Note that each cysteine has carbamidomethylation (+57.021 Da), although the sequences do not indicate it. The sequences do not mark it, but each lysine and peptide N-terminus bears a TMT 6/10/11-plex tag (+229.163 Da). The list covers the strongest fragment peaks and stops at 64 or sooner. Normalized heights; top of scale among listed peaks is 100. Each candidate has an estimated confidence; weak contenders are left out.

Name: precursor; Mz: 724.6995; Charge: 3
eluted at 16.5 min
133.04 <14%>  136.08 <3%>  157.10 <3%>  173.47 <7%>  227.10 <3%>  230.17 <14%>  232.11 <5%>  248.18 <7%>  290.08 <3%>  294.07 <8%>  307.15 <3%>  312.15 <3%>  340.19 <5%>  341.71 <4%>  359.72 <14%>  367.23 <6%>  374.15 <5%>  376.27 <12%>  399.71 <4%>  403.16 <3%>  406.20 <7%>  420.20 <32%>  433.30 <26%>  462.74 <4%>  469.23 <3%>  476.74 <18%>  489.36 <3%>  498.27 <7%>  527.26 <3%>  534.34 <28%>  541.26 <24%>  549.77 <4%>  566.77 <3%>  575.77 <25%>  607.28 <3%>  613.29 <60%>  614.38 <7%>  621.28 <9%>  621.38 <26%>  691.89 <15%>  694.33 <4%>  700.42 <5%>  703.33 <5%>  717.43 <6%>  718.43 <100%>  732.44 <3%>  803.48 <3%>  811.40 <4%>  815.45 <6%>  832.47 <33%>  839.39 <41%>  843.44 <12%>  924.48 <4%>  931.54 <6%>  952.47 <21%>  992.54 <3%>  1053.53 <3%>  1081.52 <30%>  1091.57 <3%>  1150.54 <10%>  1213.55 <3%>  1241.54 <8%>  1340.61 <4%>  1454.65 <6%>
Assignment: HMDPELECVNPSTGK
Posterior probability: 99%
Not ruled out: -
Modified residues: only the fixed ones; Calculated mass: 2171.0757 Da; Bonds covered: 13 of 14; Measured neutral mass: 2171.077 Da
Fragment matches: 718.43: y5+, 613.29: b3+, 839.39: b5+, 832.47: y6+, 420.20: b5++, 1081.52: b7+, 534.34: y3+, 433.30: y2+, 621.38: y4+, 541.26: b7++, 952.47: b6+, 476.74: b6++, 230.17: tag ion, 359.72: y5++, 133.04: C(cam) immonium, 376.27: y1+, 621.28: b8++, 1241.54: b8+, 498.27: b2+, 367.23: b1+, 931.54: y7+, 815.45: y6-NH3+, 1454.65: b10+, 700.42: y5-H2O+, 374.15: int(CVN), 340.19: int(PEL), 1340.61: b9+, 811.40: a5+, 924.48: a6+, 1053.53: a7+, 227.10: int(PE), 290.08: int(EC), 403.16: int(LEC), 1213.55: a8+, 307.15: b3++, 469.23: int(PELE), 1091.57: y8+

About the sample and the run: The sample is from Thermochaetoides thermophila. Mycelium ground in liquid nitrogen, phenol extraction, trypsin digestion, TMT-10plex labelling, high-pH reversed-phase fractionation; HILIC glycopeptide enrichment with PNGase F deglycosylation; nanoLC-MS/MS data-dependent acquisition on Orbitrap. Sample details: strain: CGMCC 3.17990; material: mycelium; medium: CCM medium; time: 3 days growth; temperature: 30, 50 and 55 °C mixed in one TMT set; fraction: 8. The digest was prepared with trypsin. Spectra were acquired by HCD fragmentation; the instrument was Q Exactive Plus.